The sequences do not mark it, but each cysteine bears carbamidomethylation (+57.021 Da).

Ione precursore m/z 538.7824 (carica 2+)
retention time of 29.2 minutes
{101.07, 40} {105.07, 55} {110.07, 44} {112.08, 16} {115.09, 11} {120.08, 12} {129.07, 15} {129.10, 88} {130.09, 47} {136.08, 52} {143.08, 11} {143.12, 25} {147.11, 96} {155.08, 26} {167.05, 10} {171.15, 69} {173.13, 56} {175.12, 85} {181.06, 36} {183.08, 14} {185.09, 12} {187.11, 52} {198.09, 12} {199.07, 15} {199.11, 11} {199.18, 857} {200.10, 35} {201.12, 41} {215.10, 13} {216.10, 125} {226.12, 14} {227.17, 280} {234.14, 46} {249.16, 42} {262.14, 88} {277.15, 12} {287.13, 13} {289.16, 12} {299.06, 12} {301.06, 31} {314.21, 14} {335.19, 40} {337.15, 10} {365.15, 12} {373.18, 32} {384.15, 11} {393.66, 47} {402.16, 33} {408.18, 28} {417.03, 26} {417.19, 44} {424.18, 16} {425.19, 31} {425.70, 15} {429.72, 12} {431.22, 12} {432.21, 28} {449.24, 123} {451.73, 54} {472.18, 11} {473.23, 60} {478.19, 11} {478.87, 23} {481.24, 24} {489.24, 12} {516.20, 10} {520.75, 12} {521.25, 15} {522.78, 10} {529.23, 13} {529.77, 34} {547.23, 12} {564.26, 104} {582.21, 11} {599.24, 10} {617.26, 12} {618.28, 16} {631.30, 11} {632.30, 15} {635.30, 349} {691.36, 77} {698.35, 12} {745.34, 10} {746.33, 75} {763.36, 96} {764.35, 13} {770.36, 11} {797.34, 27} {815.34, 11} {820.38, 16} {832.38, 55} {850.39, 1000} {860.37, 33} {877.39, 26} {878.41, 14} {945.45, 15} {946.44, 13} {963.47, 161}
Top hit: ILSQADNTSK - high, 99%
PTMs: none | Theoretical neutral mass: 1075.5510 Da | Precursor error: -0.7 ppm | Intensity explained: 73% | Protein: IgGFc-binding protein (FCGBP, Q9Y6R7) | Protein's organism: Homo sapiens
Marked peaks: immonium Q at 101.07, y1-H2O at 129.10, y1-NH3 at 130.09, y1 at 147.11, int(LS-CO) at 173.13, int(SQ-H2O) at 198.09, a2 at 199.18, int(QA) at 200.10, int(LS) at 201.12, int(SQ) at 216.10, b2 at 227.17, y2 at 234.14, int(SQA) at 287.13, b3 at 314.21, y3 at 335.19, y7-H2O++ at 373.18, int(SQAD) at 402.16, y8-NH3++ at 417.19, y8++ at 425.70, y4-H2O at 431.22, y4-NH3 at 432.21, y4 at 449.24, y9-H2O++ at 473.23, y5-NH3 at 547.23, y5 at 564.26, y6-NH3 at 618.28, y6 at 635.30, y7-H2O at 745.34, y7-NH3 at 746.33, y7 at 763.36, y8-H2O at 832.38, y8 at 850.39, y9-H2O at 945.45, y9-NH3 at 946.44, y9 at 963.47

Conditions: The sample derives from Homo sapiens. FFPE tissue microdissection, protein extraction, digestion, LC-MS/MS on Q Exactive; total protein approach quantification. MS2 fragmentation method: HCD.